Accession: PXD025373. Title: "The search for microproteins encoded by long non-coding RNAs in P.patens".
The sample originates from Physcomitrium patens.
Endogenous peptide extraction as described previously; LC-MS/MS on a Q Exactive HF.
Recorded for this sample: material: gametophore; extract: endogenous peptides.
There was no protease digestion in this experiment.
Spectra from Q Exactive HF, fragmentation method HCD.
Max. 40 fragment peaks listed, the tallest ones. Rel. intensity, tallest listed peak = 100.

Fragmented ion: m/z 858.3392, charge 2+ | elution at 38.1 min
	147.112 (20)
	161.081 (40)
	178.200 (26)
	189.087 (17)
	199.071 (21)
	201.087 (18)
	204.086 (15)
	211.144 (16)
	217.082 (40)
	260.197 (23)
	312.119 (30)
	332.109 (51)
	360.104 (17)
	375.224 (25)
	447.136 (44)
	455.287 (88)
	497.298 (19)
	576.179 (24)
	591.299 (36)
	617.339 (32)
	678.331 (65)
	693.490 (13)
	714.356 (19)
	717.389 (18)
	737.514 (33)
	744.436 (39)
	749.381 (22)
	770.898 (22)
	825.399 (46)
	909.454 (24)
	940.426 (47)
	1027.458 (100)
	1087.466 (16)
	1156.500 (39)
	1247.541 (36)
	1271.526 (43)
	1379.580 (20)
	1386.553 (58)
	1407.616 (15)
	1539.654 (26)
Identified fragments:
mz,ion
147.112,y1 +K
260.197,y2 +I
375.224,y3 +D
591.299,y5 +SE
678.331,y6 +S
825.399,y7 +F
940.426,y8 +D
1027.458,y9 +S
1156.500,y10 +E
1271.526,y11 +D
1386.553,y12 +D
201.087,b2 +[Acetyl]-AS
312.119,b3-H2O
189.087,int(SE-CO)
199.071,int(SE-H2O)
217.082,int(SE)
332.109,int(SED)
360.104,int(EDD)
447.136,int(SEDD)
Proposed sequence: [Acetyl]-ASEDDESDFSSEDIK
Confidence in the match: very high
Could also be: none
Formula: C69H102N16O35; Calculated mass: 1714.6693 Da; Mass error: -3.2 ppm; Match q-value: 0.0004; Taxon: Physcomitrium patens; Neutral mass: 1714.664 Da